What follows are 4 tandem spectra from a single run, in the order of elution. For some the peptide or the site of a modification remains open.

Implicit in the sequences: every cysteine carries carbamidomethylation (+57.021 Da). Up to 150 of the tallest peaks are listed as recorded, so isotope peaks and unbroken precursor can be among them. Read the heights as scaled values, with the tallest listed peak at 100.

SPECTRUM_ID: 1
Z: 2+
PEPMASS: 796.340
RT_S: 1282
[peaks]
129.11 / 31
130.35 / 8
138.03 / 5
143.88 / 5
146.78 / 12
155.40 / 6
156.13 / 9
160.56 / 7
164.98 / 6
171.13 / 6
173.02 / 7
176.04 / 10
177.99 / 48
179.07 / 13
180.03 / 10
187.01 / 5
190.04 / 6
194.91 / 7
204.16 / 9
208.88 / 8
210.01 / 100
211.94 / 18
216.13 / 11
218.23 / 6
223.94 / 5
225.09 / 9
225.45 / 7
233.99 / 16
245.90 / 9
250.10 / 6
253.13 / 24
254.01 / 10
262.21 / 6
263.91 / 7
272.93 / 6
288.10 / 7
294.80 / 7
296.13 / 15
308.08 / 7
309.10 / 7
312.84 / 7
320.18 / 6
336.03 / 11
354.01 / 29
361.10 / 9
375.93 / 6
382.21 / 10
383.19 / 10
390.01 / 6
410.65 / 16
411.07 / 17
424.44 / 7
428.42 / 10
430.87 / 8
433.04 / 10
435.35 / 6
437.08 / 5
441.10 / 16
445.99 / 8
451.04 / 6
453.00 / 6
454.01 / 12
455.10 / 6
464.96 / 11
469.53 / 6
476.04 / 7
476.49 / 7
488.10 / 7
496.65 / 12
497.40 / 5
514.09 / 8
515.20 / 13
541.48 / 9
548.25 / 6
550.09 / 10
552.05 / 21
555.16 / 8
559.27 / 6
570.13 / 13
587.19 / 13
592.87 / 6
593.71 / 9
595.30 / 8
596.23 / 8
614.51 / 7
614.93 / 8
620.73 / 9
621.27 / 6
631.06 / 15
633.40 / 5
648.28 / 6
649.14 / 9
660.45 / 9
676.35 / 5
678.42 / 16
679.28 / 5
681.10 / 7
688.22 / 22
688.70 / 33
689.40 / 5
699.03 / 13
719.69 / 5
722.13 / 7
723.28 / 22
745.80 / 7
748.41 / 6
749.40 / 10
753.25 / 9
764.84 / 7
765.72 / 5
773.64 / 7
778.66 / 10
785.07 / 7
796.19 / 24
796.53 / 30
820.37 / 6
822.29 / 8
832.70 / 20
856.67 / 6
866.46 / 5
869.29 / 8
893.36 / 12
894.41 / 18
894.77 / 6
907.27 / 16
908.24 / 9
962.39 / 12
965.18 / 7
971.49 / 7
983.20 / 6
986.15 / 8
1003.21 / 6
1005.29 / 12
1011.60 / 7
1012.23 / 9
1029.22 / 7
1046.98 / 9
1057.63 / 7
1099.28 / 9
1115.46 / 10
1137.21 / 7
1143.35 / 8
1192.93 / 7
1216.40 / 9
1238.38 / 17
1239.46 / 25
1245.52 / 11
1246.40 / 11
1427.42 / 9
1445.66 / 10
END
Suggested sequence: QKPESEEDSDGENK - 25%
Fragment annotation: y1-H2O at 129.11 | b3 at 354.01 | b5 at 570.13 | y6 at 649.14 | y8 at 893.36 | y11 at 1238.38 | b13 at 1445.66

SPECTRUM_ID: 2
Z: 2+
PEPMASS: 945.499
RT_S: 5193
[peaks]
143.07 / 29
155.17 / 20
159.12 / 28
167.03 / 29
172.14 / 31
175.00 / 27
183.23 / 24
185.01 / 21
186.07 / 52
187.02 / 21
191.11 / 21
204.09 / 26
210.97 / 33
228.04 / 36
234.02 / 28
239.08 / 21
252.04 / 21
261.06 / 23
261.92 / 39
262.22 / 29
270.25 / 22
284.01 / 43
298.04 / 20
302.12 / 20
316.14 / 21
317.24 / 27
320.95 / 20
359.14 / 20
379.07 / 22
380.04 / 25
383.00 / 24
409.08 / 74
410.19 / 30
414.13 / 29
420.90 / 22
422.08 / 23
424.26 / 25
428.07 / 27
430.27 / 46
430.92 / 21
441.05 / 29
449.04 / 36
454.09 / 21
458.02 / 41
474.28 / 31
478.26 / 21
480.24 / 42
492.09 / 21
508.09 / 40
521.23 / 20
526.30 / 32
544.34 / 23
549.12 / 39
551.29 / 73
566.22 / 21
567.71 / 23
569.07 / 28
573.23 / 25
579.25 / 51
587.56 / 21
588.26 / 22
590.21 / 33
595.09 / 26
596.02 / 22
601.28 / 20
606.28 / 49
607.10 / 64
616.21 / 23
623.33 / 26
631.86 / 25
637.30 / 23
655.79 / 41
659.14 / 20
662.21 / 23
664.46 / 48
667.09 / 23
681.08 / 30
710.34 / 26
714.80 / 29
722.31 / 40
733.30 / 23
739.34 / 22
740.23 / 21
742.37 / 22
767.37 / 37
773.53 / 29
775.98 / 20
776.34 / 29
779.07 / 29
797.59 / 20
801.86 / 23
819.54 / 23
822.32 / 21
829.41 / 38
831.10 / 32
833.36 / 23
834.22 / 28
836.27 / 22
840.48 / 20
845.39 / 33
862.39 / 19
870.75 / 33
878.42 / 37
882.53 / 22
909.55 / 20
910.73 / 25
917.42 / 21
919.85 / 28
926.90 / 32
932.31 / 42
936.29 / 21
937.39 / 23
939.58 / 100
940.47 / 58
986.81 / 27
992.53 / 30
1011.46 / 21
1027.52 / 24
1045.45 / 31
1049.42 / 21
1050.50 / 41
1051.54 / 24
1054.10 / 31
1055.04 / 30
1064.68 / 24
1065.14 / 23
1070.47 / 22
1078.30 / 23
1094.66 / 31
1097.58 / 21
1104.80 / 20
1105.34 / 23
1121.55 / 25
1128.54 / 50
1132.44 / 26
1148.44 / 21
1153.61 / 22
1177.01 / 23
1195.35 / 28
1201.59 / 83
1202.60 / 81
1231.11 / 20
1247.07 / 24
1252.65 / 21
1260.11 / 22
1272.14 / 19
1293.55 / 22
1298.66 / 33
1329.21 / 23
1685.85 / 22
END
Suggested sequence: NFFWDIQGPANGILIGK - 90%
Matched intensity: 14%
Fragment annotation: Imm-W at 159.12 | y2-H2O at 186.07 | y2 at 204.09 | a2 at 234.02 | b2 at 261.92 | y3 at 317.24 | b3 at 409.08 | y4 at 430.27 | b4 at 595.09 | b5 at 710.34 | y9 at 882.53 | p-H2O++ at 936.29 | y10 at 939.58 | y10 isotope at 940.47 | b9 at 1105.34

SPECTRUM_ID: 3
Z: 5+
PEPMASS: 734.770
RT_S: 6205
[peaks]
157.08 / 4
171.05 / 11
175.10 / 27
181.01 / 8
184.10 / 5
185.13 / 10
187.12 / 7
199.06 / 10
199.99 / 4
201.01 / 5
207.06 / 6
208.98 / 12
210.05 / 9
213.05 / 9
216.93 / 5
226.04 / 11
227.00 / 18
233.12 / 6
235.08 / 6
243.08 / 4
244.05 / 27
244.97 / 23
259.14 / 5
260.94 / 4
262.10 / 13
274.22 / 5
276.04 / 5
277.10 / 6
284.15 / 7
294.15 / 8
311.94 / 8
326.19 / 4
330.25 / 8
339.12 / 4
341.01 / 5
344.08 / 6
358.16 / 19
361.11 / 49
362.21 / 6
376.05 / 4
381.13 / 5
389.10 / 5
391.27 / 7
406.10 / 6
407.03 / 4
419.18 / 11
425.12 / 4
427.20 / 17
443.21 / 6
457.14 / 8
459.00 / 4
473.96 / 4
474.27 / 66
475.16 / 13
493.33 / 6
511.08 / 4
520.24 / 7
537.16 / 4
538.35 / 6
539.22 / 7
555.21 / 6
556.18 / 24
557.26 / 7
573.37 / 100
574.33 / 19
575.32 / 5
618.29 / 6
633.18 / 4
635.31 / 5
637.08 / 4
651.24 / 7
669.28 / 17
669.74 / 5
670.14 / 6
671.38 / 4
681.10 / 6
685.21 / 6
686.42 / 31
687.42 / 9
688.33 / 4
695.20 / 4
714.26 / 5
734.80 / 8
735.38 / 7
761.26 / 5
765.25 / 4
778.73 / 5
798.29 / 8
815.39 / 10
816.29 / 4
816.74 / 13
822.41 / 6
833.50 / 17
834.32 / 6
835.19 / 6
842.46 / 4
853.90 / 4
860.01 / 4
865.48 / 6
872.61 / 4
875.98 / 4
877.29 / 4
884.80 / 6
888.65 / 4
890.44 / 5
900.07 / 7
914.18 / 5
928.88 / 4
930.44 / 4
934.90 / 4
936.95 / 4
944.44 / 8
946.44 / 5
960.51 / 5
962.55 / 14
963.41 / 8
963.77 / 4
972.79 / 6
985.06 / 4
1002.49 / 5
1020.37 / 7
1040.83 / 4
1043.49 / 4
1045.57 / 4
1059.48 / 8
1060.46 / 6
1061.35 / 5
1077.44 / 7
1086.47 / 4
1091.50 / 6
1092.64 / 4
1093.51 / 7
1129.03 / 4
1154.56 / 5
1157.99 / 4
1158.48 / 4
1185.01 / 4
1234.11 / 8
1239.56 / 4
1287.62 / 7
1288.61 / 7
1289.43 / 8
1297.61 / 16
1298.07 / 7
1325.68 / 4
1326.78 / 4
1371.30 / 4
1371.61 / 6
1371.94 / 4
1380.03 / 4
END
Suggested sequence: DQPTIDEIFQDLDTNKDKEVSFEEFIVLVSR - 98%
Matched intensity: 42%
Fragment annotation: b3++ at 171.05 | y1 at 175.10 | y3++ at 181.01 | b2-H2O at 226.04 | b2-NH3 at 227.00 | b2 at 244.05 | y2 at 262.10 | y3 at 361.11 | y3 isotope at 362.21 | y4 at 474.27 | y4 isotope at 475.16 | b5 at 555.21 | y5 at 573.37 | y5 isotope at 574.33 | y6 at 686.42 | y6 isotope at 687.42 | y7-H2O at 815.39 | y7-H2O isotope at 816.29 | y7 at 833.50 | y7 isotope at 834.32 | y8-H2O at 944.44 | y8 at 962.55 | y8 isotope at 963.41 | b9 at 1059.48 | b9 isotope at 1060.46 | y9 at 1091.50 | y9 isotope at 1092.64 | y22-NH3++ or y22-H2O++ at 1297.61 | y11 at 1325.68 | y11 isotope at 1326.78

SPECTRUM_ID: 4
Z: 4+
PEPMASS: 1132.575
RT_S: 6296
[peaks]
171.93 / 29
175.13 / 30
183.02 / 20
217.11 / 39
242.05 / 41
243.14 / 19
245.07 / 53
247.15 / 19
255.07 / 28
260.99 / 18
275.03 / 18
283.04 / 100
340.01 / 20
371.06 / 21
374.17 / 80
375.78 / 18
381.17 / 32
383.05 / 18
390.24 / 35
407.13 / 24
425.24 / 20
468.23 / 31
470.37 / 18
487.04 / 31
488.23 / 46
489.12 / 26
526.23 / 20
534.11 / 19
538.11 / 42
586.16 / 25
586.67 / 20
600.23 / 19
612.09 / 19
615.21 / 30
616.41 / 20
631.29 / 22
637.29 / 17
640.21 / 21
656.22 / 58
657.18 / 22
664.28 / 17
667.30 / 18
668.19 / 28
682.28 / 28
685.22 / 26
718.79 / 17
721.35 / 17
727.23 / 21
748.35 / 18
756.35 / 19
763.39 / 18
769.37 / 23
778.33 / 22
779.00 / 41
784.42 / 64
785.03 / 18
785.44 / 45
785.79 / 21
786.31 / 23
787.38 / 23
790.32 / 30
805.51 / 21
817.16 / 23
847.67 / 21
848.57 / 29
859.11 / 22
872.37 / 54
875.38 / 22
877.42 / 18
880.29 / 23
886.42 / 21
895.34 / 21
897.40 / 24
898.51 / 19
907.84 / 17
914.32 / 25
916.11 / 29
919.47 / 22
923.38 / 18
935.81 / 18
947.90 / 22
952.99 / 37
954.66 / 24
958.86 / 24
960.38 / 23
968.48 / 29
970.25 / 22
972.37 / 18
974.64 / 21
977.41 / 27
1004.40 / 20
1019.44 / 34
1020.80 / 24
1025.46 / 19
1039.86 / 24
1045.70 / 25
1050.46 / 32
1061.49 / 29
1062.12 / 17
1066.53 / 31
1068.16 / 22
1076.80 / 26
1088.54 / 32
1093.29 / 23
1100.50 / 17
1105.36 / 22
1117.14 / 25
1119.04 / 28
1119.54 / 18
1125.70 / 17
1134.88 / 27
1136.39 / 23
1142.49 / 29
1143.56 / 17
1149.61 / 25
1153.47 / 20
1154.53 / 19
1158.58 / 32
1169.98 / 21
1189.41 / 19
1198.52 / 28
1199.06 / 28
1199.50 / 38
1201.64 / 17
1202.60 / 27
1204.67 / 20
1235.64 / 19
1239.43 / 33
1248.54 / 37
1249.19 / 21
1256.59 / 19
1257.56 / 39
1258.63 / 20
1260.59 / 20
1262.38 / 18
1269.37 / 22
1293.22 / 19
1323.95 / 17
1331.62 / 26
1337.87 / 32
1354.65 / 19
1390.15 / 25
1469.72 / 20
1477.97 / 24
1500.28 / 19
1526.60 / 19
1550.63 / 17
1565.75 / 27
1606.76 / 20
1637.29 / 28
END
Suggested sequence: no reliable match

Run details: The digestion used trypsin. Tandem mass spectra were obtained by HCD. The fragment scans are low resolution (about ±0.5 m/z).